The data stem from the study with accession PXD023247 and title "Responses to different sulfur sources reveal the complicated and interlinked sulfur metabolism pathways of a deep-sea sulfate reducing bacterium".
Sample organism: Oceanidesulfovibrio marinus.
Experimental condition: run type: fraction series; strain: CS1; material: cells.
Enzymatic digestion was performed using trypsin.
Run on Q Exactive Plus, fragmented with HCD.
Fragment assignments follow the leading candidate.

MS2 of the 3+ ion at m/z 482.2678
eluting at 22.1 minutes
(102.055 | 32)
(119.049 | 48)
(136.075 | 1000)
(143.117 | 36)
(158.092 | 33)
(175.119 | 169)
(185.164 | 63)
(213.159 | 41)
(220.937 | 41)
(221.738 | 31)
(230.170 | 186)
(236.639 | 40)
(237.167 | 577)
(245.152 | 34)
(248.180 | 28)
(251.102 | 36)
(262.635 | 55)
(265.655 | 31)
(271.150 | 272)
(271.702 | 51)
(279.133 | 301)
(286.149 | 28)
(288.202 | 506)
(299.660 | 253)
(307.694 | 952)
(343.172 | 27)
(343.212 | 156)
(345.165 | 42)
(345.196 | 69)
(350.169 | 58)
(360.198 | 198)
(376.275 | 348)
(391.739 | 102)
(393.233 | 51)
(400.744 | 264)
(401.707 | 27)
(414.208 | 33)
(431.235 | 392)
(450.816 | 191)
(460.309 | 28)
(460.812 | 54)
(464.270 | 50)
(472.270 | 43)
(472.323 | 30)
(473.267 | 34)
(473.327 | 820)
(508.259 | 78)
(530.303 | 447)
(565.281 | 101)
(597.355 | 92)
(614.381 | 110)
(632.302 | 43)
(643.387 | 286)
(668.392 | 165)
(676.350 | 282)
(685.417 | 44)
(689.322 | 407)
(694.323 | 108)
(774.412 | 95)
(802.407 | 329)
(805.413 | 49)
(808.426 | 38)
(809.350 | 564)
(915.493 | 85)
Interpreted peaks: 530.303 [y(5)], 689.322 [b(4)], 431.235 [y(4)], 802.407 [b(5)], 643.387 [y(6)], 360.198 [y(3)], 230.170 [cleaved tag], 175.119 [y(1)], 774.412 [a(5)], 915.493 [b(6)], 472.270 [b(2)], 632.302 [b(3)], 414.208 [y(4)-NH3], 158.092 [y(1)-NH3], 265.655 [y(5)++], 286.149 [y(2)-NH3], 343.172 [y(3)-NH3]
Call: (tmt)-NQC(cam)GLIVAGQR (confidence 99%)
Modified residues: a TMT 6/10/11-plex tag on the N-terminus and carbamidomethylation on C3
Elemental formula: C57[13C]4H106N19[15N]O18S
Mass error: -0.2 ppm
Explained intensity: 25%
Backbone bonds with an ion: 8 of 10
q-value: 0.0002
Precursor neutral mass: 1443.782 Da
Order not shown by the fragments: N1-Q2, G9-Q10